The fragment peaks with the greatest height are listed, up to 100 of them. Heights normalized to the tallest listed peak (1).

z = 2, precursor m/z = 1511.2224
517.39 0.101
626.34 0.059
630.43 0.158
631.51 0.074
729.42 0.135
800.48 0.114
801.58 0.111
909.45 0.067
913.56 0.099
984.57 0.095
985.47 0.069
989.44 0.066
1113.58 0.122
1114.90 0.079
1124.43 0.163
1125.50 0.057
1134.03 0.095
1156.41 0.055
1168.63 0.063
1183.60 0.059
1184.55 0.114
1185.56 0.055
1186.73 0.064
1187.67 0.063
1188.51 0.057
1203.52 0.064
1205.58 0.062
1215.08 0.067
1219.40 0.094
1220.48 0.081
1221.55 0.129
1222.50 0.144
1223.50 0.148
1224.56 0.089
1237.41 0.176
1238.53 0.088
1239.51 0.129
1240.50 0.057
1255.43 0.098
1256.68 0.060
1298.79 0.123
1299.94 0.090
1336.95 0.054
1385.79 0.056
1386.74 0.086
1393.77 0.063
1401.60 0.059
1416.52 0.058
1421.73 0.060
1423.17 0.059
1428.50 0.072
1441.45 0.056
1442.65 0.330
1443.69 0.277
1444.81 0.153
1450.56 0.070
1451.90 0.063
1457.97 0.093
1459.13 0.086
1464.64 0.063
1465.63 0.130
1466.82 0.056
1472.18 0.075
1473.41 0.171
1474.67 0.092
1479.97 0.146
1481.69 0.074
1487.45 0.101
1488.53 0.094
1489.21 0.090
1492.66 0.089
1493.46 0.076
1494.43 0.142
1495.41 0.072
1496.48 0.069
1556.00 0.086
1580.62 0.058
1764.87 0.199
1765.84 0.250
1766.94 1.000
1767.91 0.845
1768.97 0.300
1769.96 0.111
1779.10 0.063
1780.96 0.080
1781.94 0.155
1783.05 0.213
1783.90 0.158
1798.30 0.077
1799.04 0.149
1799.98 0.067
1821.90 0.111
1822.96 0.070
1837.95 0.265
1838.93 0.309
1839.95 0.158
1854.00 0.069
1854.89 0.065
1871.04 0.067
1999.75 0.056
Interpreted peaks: y5 = 517.39; y6 = 630.43; y6 13C = 631.51; y7 = 729.42; y8 = 800.48; y9 = 913.56; y10 = 984.57; y10 13C = 985.47; y11 = 1113.58; b12 = 1168.63; y12 = 1184.55; y12 13C = 1185.56; b13-H2O = 1221.55; b13-NH3 = 1222.50; b13 = 1239.51; b13 13C = 1240.50; y13 = 1298.79; y13 13C = 1299.94; y14 = 1385.79; y15 = 1442.65; y15 13C = 1443.69; y16 = 1556.00; y18 = 1783.05; y18 13C = 1783.90; b19 = 1837.95; b19 13C = 1838.93; y19 = 1854.00; y19 13C = 1854.89
Peptide: GM(ox)NTAVGDEGGYAP(ox)NLGSNAEALAVIAEAVK
Reliability: 70%

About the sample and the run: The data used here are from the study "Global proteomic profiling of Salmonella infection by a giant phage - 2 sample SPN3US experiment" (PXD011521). Proteolysis: trypsin. The mass spectrometer used for acquisition was LTQ Orbitrap Velos. The fragment scans are low resolution (about ±0.5 m/z).